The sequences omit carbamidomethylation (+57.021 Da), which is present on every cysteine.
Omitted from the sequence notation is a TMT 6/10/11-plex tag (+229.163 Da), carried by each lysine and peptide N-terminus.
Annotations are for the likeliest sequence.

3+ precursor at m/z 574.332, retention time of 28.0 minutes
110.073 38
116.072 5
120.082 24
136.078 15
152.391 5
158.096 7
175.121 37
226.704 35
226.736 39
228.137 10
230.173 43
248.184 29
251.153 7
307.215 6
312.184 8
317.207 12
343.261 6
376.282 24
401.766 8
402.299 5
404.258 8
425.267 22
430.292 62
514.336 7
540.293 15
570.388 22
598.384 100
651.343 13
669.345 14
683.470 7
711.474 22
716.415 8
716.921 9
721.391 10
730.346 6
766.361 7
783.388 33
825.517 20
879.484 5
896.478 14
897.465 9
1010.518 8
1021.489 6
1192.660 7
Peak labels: 175.121 = y1, 312.184 = y2, 425.267 = y3, 540.293 = y4, 669.345 = y5, 783.388 = y6, 896.478 = y7, 1010.518 = y8, 317.207 = b1, 430.292 = b2, 598.384 = b4, 711.474 = b5, 825.517 = b6, 158.096 = y1-17, 651.343 = y5-18, 766.361 = y6-17, 402.299 = a2, 570.388 = a4, 683.470 = a5, 228.137 = int(LN), 251.153 = int(LH), 110.073 = imm(H), 230.173 = whole tag
Proposed peptide: SLPALNLNEDLHR
Certainty: firm
Modified residues: only the fixed ones; Molecular formula: C72[13C]4H126N21[15N]O23; Share of listed intensity explained: 66%; Neutral mass: 1719.974 Da; Order taken from the database: P3-A4

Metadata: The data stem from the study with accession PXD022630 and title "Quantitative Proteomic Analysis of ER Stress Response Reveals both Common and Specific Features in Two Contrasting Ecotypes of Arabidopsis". Sample source (organism): Arabidopsis thaliana. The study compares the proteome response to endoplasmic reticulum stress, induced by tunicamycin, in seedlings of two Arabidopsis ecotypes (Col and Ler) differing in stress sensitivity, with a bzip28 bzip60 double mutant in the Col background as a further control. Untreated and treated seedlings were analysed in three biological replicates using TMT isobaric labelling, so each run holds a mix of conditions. The sample: material: whole seedlings. Digested with trypsin. Fragmentation: HCD; instrument: Q Exactive.